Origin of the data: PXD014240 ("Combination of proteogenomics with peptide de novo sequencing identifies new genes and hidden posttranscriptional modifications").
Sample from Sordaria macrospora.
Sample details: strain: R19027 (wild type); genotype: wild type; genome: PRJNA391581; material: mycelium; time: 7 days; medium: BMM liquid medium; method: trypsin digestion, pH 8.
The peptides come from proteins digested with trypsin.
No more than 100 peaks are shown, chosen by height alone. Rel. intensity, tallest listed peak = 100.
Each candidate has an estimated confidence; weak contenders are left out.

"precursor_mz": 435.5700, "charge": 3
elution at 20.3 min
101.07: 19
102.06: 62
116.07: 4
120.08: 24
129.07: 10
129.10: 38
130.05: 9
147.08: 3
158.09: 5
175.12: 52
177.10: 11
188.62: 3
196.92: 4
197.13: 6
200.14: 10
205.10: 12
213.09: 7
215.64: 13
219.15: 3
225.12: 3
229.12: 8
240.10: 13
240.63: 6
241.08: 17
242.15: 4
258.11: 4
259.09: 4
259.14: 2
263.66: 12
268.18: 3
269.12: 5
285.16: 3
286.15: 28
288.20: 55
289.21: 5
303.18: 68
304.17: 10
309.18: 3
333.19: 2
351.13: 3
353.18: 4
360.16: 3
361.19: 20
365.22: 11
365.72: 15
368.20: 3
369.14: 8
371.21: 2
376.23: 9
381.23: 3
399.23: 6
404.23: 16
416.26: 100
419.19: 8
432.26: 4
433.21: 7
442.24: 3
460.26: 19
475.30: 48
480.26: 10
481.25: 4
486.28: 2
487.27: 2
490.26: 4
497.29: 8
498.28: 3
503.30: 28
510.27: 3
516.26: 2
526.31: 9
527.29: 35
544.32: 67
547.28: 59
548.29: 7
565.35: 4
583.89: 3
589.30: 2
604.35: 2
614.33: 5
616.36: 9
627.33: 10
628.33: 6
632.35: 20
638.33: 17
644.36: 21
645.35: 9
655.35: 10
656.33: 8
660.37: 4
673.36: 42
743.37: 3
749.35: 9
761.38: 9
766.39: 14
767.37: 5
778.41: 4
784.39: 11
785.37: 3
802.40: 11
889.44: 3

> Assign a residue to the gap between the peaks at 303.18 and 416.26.
Spacing 113.08 -> leucine or isoleucine (L/I), residue mass 113.08.

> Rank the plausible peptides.
AKGFVEEQLQR
How sure: 98%
Next best: -

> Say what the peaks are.
175.12 y(1)+, 303.18 y(2)+, 416.26 y(3)+, 544.32 y(4)+, 673.36 y(5)+, 802.40 y(6)+, 200.14 b(2)+, 404.23 b(4)+, 503.30 b(5)+, 632.35 b(6)+, 761.38 b(7)+, 889.44 b(8)+, 158.09 y(1)-NH3+, 286.15 y(2)-NH3+, 399.23 y(3)-NH3+, 526.31 y(4)-H2O+, 527.29 y(4)-NH3+, 655.35 y(5)-H2O+, 656.33 y(5)-NH3+, 784.39 y(6)-H2O+, 785.37 y(6)-NH3+, 442.24 y(7)-H2O++, 516.26 y(8)-NH3++, 120.08 b(3)-H2O++, 486.28 b(5)-NH3+, 614.33 b(6)-H2O+, 743.37 b(7)-H2O+, 376.23 a(4)+, 475.30 a(5)+, 604.35 a(6)+, 177.10 int(GF-CO), 205.10 int(GF), 229.12 int(VE), 240.10 int(EQ-H2O), 241.08 int(EE-H2O), 242.15 int(QL), 258.11 int(EQ), 259.09 int(EE), 304.17 int(GFV), 333.19 int(KGF), 432.26 int(KGFV), 102.06 immonium E
Likely interfering peptide: KRPDFIGSDIR, 3+, precursor 435.24. Ions: 288.20 y(2)+, 490.26 y(4)+, 497.29 b(4)+, 547.28 y(5)+, 660.37 y(6)+